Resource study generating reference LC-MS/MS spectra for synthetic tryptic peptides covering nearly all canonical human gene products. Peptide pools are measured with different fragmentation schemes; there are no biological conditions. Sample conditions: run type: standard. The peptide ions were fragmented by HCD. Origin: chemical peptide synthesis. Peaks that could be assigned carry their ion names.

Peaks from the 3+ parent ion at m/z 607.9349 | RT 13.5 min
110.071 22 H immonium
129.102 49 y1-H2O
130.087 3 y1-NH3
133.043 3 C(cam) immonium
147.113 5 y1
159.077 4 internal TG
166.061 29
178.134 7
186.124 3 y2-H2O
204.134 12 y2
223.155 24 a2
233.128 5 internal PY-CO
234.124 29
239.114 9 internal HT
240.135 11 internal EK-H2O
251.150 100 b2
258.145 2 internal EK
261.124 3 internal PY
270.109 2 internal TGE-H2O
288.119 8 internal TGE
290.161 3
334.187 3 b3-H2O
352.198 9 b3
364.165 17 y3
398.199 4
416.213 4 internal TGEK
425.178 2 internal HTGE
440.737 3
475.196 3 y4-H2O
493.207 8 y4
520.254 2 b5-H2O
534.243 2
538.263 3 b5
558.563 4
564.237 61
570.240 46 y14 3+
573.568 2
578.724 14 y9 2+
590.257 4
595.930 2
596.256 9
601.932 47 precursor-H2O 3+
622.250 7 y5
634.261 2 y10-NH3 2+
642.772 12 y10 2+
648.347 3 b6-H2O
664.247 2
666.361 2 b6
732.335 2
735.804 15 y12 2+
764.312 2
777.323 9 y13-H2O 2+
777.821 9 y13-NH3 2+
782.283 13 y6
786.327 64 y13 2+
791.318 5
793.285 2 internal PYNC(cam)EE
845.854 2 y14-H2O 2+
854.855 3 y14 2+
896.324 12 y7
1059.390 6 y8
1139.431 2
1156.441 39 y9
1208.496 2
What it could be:
- LHTGEKPYNC(cam)EEC(cam)GK (prob. 0.99)
Mods: carbamidomethylation on C10 and carbamidomethylation on C13
Molecular formula: C75H116N22O27S2